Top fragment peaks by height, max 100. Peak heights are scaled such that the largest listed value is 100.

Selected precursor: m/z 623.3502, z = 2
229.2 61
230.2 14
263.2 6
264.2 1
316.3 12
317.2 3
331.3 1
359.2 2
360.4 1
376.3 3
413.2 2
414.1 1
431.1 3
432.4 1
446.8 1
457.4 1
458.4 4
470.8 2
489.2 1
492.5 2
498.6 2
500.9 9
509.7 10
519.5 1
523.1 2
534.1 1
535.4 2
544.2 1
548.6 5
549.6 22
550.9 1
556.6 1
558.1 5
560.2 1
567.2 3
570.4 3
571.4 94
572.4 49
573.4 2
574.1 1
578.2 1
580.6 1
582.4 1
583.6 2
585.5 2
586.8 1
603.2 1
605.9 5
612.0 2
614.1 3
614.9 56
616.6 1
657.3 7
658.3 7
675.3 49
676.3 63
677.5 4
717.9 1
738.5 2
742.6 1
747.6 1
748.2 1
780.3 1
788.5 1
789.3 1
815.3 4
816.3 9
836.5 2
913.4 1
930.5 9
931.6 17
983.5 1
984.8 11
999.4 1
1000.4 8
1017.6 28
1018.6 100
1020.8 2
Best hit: [TMT6plex]-EVIPFDSPL
Estimated confidence: 0.99
Precursor error: +0.2 ppm | Share of listed intensity explained: 36% | Bond coverage: 5 of 8 | Organism: Paratrimastix pyriformis | Observed mass: 1244.686 Da | Residues whose order the peaks leave open: E1-V2, P4-F5, P8-L9
Ion assignments: y2 229.2, y3 316.3, y4 431.1, b2 458.4, b3 571.4, y6-H2O 657.3, y6 675.3, b6 930.5, b7 1017.6

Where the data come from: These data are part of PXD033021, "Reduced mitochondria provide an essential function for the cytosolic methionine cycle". The specimen is from Paratrimastix pyriformis. The study maps the subcellular proteome of the free-living anaerobic flagellate Paratrimastix pyriformis, which has reduced mitochondria, using LOPIT. Differential centrifugation fractions were TMT-labelled, pooled into one multiplex and split into high-pH reversed-phase fractions, to assign proteins to organelles including those of one-carbon folate metabolism. Sample conditions: material: cells; tmt channels: differential centrifugation subcellular fractions (LOPIT). The protein sample was treated with trypsin for digestion. Spectra were acquired by CID fragmentation; the instrument was Orbitrap Fusion. Low-resolution MS/MS; allow 0.5 m/z on fragment masses.